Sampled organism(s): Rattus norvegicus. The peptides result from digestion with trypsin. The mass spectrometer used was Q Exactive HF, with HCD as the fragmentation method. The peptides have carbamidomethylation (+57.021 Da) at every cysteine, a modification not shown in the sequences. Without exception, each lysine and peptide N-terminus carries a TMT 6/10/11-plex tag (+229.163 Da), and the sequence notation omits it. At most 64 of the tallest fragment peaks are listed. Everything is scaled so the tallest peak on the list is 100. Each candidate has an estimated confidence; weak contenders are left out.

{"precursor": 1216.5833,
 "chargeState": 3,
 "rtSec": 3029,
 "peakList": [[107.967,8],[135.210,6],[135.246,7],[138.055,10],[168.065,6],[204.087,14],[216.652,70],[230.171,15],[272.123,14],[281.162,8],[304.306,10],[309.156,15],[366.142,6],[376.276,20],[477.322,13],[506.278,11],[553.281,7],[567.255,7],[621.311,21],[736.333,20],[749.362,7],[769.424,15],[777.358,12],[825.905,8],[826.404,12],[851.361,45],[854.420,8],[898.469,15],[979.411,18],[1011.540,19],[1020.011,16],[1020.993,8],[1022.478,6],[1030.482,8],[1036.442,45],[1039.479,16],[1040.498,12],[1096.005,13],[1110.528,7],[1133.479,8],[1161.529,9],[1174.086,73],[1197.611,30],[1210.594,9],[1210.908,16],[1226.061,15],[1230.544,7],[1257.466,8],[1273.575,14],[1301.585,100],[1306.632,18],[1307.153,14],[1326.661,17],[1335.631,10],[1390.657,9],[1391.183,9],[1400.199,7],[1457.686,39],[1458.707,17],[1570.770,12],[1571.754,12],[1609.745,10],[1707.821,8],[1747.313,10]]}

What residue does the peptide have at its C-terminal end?
K (lysine).

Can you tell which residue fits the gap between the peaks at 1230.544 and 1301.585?
gap=71.041; residue=alanine (A); residue mass=71.037

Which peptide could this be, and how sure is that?
* FEDDDQGPPAPPNPFSHLMEGELEEYTK (confidence 0.99)

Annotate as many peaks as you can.
230.171  tag ion
309.156  internal-PPN
376.276  y1
477.322  y2
506.278  b2
621.311  b3
736.333  b4
769.424  y4
851.361  b5
854.420  y12^2+
898.469  y5
979.411  b6
1011.540  y6
1020.011  y15^2+
1030.482  b17-H2O^2+
1036.442  b7
1039.479  b17^2+
1096.005  b18^2+
1133.479  b8
1161.529  b19^2+
1174.086  y18^2+
1197.611  y8
1210.594  p-H2O^3+
1210.908  p-NH3^3+
1226.061  b20^2+
1230.544  b9
1301.585  b10
1306.632  y21^2+
1326.661  y9
1390.657  y23-NH3^2+
1457.686  y10
1570.770  y11
1571.754  y26^2+
1609.745  b13
1707.821  y12

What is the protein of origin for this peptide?
Gamma-adducin (Add3, Q62847), residues 540 to 567.

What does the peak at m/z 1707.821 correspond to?
What appears at m/z 1707.821 is y12, namely the last 12 residues (HLMEGELEEYTK), charge 1+.

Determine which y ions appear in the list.
y1, y2, y4, y5, y6, y8, y9, y10, y11, y12, y15, y18, y21 and y26.

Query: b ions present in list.
b2, b3, b4, b5, b6, b7, b8, b9, b10, b13, b17, b18, b19 and b20.